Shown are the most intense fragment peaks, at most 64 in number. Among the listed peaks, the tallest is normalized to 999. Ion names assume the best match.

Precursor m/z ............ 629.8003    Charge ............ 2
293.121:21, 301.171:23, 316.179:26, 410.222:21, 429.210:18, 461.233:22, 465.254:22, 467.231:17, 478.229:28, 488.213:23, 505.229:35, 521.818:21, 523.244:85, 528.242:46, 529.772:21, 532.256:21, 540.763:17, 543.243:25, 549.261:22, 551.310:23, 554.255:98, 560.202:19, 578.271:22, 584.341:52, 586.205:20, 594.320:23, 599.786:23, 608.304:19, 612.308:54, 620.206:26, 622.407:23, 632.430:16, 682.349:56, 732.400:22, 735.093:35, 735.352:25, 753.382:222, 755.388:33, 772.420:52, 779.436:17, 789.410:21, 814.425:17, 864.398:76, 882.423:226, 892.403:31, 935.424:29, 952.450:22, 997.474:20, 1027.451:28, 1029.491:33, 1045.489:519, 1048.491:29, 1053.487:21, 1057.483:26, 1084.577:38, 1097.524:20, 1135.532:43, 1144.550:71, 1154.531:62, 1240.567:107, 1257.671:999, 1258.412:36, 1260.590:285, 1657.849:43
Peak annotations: 467.231 = y3 | 478.229 = b8^2 | 488.213 = b4-H2O | 523.244 = y8^2 | 554.255 = y4 | 682.349 = y5 | 753.382 = y6 | 864.398 = y7-H2O | 882.423 = y7 | 1045.489 = y8 | 1144.550 = y9
Proposed sequence: NVYEAKSYER
Confidence: secure
Formula: C55H83N15O19; Calculated monoisotopic mass: 1257.5990 Da; Intensity explained: 34%; Backbone bonds with an ion: 8 of 9; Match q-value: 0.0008; Protein match: Paternally-expressed gene 3 protein (PEG3, Q9GZU2); Position in protein: 767-776

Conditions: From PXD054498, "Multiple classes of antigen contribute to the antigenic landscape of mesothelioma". Organism of origin: Homo sapiens. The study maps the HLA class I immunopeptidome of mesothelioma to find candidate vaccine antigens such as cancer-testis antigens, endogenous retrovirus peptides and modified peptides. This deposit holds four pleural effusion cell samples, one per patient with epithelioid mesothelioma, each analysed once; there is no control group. Sample details: material: pleural effusion cells; clinical group: epithelioid malignant pleural mesothelioma; extract: HLA class I peptides (W6/32 immunoprecipitation). No protease was used to prepare these peptides. The data come from Bruker Daltonics timsTOF series.